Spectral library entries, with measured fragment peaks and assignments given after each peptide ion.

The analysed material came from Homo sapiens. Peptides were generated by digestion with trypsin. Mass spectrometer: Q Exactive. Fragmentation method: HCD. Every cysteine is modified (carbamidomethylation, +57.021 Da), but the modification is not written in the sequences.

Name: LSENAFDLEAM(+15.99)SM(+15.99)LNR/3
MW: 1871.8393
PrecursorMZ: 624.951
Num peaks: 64
129.102 25
136.075 27
138.055 31
158.092 28 y1-NH3
173.128 32 a2
175.119 86 y1
183.113 26 b2-H2O
183.149 13
186.087 27
199.071 13
201.123 65 b2
211.143 11
213.160 25
214.119 20
217.082 21
223.108 20
226.082 13
226.154 26
229.118 26
239.114 9
241.154 20
243.133 13
244.092 11
255.108 10
263.103 28
272.135 12 y2-NH3
289.162 28 y2
297.119 24
312.155 11 b3-H2O
323.207 30
331.123 20 internal SEN
333.154 12 internal NAF
334.140 22 internal AFD
357.214 26
359.171 12
377.182 19
384.152 9
402.161 23 internal SENA
402.246 33 y3
440.373 41
470.223 12
485.285 24 y4-CH4SO
515.245 25 b5
516.314 10
572.315 100 y5-CH4SO
618.302 11 y5-H2O
636.314 74 y5
655.355 39
679.413 39
710.318 10
719.354 53 y6-CH4SO
726.391 50
777.343 29 b7
783.342 27 y6
790.383 62 y7-CH4SO
804.427 13
837.412 10
841.475 35
842.479 39
854.386 30 y7
855.419 31
901.408 11
1009.451 38
1013.586 9
Confidence in the match: confident

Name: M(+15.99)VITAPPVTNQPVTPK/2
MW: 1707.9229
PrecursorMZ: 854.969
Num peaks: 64
127.087 5
147.113 3 y1
148.043 3
155.118 15
169.134 3 internal PV-CO
183.114 5 b2-CH4SO
197.129 5 internal PV
215.140 4 internal IT
219.081 5
219.117 59 a2
226.156 3 y2-H2O
244.166 15 y2
247.112 43 b2
268.166 9 internal ITA-H2O
273.126 4
278.186 6
286.176 5 internal ITA
294.182 6 internal PPV
296.197 17 b3-CH4SO
298.177 5 internal PVT
302.118 18
318.149 3
320.129 5
332.201 4 a3
344.161 3
345.213 6 y3
351.204 3
358.217 3
360.196 36 b3
373.191 3
395.230 13 internal PPVT
397.245 3 b4-CH4SO
401.186 14
419.196 6
443.233 21 b4-H2O
450.272 4
461.244 6 b4
469.249 3
509.275 4 internal PPVTN
514.273 6 b5-H2O
526.299 7
532.282 3 b5
540.279 3 internal PVTNQ
541.337 21 y5
589.336 13 y11^2+
620.311 4
637.333 20 internal PPVTNQ
677.665 3
783.439 4 y7
805.458 3
833.454 8
841.487 3
884.488 8 y8
890.493 3
916.488 7
934.497 14
1080.606 11 y10
1133.639 4
1159.639 5 y11-H2O
1160.641 7 y11-NH3
1177.660 100 y11
1248.703 10 y12
1349.747 13 y13
1462.810 5
Confidence in the match: confident

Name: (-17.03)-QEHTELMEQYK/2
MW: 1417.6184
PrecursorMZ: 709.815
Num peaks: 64
101.071 16 immonium Q
102.055 9 immonium E
104.053 10 immonium M
110.072 100 immonium H
111.636 5
129.066 10
129.102 58 y1-H2O
130.086 40 y1-NH3
136.076 70 immonium Y
147.113 43 y1
193.108 7
213.123 3
221.103 6 internal HT-H2O
231.097 5 internal TE
239.114 12 internal HT
240.098 8 internal EQ-H2O
242.149 16
247.108 3
258.108 8 internal EQ
261.090 8 internal ME
262.140 3
267.108 5 internal EH
292.165 7 y2-H2O
310.176 35 y2
344.179 6 internal TEL
350.146 26 a3
360.129 6 b3-H2O
378.141 52 b3
389.149 6 internal MEQ
420.226 11 y3-H2O
421.208 14 y3-NH3
433.183 9
435.162 7
438.234 8 y3
446.558 10
451.193 8 a4
461.176 18 b4-H2O
479.188 26 b4
549.268 7 y4-H2O
550.261 3
562.223 3
564.206 8
567.278 9 y4
580.230 10
580.776 10 y9-H2O^2+
589.777 6 y9^2+
590.216 24 b5-H2O
608.231 47 b5
693.320 3 a6
698.320 13 y5
700.810 9 precursor-H2O^2+
703.304 16 b6-H2O
721.315 45 b6
811.407 12 y6
834.346 3 b7-H2O
852.360 14 b7
853.351 6
940.448 11 y7
963.381 9 b8-H2O
981.401 13 b8
1041.489 14 y8
1045.479 3
1091.446 3 b9-H2O
1109.437 7
Confidence in the match: confident

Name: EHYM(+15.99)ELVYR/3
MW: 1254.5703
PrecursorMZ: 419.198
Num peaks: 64
101.071 3
102.055 31 a1
107.050 5
110.072 23 immonium H
112.087 10 immonium R-NH3
115.087 9
116.071 17
120.081 19
129.103 17
130.050 10
130.086 9
136.076 54 immonium Y
141.103 27
147.114 5
149.023 39
155.118 19
158.092 20 y1-NH3
170.060 3
175.119 100 y1
183.113 19
197.129 5
200.139 73
200.157 4
206.093 20
221.103 14
226.020 4
226.119 5
228.135 4
231.063 3
234.106 10
235.145 19 internal VY-CO
243.111 5
249.099 40 b2-H2O
256.616 4
257.161 12
263.139 4 internal VY
267.108 33 b2
280.102 4 b4-H2O^2+
305.687 38
311.107 3 internal YM(+15.99)
312.624 12
321.155 28 y2-NH3
338.182 60 y2
346.165 5
376.147 4
412.161 31 b3-H2O
423.203 3
430.172 27 b3
437.192 3
437.251 96 y3
440.150 4 internal YM(+15.99)E
452.594 5
452.660 5
476.160 4
495.200 8
513.316 31
550.334 18 y4
559.196 19 b4-H2O
577.209 11 b4
593.344 5
607.273 3
610.367 86
611.363 18
706.249 13 b5
Confidence in the match: confident

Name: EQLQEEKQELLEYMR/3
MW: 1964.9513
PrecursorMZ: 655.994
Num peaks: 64
136.076 22 immonium Y
147.077 5
155.119 100
158.093 11 y1-NH3
173.129 5
175.120 50 y1
195.078 11
197.130 10
201.125 9
212.104 13
215.140 11 internal EL-CO
223.073 11
227.104 5
230.115 8 a2
232.141 5
238.157 13
240.099 57 b2-H2O
240.135 20
241.083 14 b2-NH3
242.152 24 internal QL
243.136 14 internal EL
255.147 12
258.110 40 b2
266.151 34
272.174 16
274.188 15
283.145 17
288.205 11
289.134 12 y2-NH3
308.163 9
330.183 16
336.157 9
353.184 26 b3-H2O
369.142 5
371.196 13 b3
385.259 9
469.224 38 y3
497.240 9
571.321 16
598.268 62 y4
610.281 9 b5-H2O
624.878 12
626.282 8
672.370 42
711.350 67 y5
780.875 10
789.387 11 y12-H2O^2+
789.889 15 y12-NH3^2+
801.413 40
802.436 27
824.438 39 y6
931.492 16
953.482 46 y7
964.477 39
995.486 9 b8-H2O
1044.572 65
1046.569 21
1064.517 16 y8-NH3
1065.503 9
1081.544 28 y8
1111.546 20
1198.581 13
1209.632 14 y9
1338.659 9
Confidence in the match: confident